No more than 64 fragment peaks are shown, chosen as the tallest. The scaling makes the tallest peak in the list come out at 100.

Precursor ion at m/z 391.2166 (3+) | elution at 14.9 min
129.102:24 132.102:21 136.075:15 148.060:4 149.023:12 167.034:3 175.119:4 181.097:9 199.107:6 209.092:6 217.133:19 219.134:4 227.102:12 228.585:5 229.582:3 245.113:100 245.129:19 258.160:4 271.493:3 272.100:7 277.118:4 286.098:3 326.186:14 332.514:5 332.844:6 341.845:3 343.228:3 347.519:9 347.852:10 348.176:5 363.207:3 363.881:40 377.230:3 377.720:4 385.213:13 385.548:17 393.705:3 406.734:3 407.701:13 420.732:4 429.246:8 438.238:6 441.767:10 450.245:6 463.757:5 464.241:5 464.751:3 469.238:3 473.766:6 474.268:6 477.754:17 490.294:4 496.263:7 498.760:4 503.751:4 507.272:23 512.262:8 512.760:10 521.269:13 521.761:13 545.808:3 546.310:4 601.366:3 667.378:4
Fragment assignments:
132.102: y1
343.228: y5²⁺
473.766: y7²⁺
441.767: y7-CH4SO²⁺
209.092: b2-NH3
512.262: b8-NH3²⁺
385.213: precursor-H2O³⁺
385.548: precursor-NH3³⁺
474.268: y7²⁺ isotope
Rank 1: QPNM[+15.9949]RLRQL [0.85]
Theoretical neutral mass: 1170.6292 Da
Error: -1.0 ppm
Intensity explained: 14%
Source protein: Amidophosphoribosyltransferase (PPAT, Q06203)
Location: 359-367
Precursor neutral mass: 1170.628 Da

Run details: Source organism: Homo sapiens. The study tests how the acetonitrile concentration used to elute MHC class I ligands from C18 cartridges changes which ligands are recovered, including modified peptides and allele-specific ligands. Immunoprecipitated MHC eluates from one cell line lysate were split and eluted with 5%, 20%, 35%, 50% acetonitrile or a sequential mix. The data also support a new MHC class I ligand prediction algorithm. Recorded for this sample: strain: LP-1; material: cell line MHC class I immunopeptides; extract: 50% acetonitrile C18 elution. Protease: none. Run on Q Exactive, fragmented with HCD.